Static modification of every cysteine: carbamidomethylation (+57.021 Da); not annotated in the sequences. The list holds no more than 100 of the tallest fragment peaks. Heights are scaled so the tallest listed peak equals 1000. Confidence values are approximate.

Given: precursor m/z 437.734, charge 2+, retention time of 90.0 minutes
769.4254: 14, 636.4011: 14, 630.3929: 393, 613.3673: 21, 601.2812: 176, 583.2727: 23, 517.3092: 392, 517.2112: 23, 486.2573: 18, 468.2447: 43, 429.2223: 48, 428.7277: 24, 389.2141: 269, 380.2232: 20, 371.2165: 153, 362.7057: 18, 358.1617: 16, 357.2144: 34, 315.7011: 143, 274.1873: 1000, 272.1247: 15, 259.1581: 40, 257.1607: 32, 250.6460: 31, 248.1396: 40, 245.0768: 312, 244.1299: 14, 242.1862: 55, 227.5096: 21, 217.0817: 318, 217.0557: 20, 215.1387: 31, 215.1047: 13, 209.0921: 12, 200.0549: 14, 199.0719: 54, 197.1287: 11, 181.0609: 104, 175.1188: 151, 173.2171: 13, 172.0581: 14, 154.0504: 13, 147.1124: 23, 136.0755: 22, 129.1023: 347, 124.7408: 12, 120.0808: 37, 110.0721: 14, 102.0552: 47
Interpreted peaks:
- 274.1873: y2
- 389.2141: y3
- 601.2812: b5
- 175.1188: y1
- 429.2223: precursor-17^2
- 102.0552: imm E
- 468.2447: b4-18
- 357.2144: b3
- 257.1607: y2-17
- 428.7277: precursor-18^2
- 583.2727: b5-18
- 486.2573: b4
- 358.1617: int(VEE)
Hits:
- KVEEDVR, probable
Formula: C36H63N11O14
Calculated mass: 873.4556 Da
Intensity explained: 40%
Bonds covered: 4 of 6
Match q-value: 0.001
Protein: U3 small nucleolar RNA-associated protein 21 (UTP21, Q06078)
Order taken from the database: K1-E3

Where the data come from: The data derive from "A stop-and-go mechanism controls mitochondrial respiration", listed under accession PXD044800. Sampled organism(s): Saccharomyces cerevisiae. Sample details: material: mitochondria. The peptides come from proteins digested with trypsin. Tandem mass spectra were obtained on Orbitrap Exploris 480.